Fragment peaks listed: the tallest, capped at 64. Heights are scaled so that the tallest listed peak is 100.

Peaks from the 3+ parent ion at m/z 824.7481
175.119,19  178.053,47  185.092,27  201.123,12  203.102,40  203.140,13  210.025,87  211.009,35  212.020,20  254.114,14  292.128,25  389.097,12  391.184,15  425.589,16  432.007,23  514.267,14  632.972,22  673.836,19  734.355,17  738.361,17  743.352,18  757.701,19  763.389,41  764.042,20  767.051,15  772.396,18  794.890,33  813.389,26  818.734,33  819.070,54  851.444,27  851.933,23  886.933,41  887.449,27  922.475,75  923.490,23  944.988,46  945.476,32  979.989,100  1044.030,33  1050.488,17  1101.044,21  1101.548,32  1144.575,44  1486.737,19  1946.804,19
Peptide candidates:
  SPSNKDAALLEAARANNMQEVSR [highly likely, 90%]
Modifications: none
Elemental formula: C100H170N34O37S
Monoisotopic mass: 2471.2187 Da
Mass error: +1.5 ppm
Matched intensity: 45%
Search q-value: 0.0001
From protein: Mitochondrial disaggregase (CLPB, Q9H078)
Residues: 130-152
Residues whose order the peaks leave open: S1-P2, A12-S22
Assigned peaks:
ion	m/z
y1+	175.119
b2+	185.092
b3-H2O+	254.114
b5+	514.267
y12++	673.836
y13++	738.361
y21+++	763.389
y14++	794.890
parent-H2O+++	818.734
parent-NH3+++	819.070
y15++	851.444
y17++	922.475
y18++	979.989
y19++	1044.030
y20++	1101.044
y20++ M+1	1101.548
y21++	1144.575

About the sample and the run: The study covers Homo sapiens and Mus musculus. Digestion of the proteins employed trypsin. Acquisition was done on Q Exactive.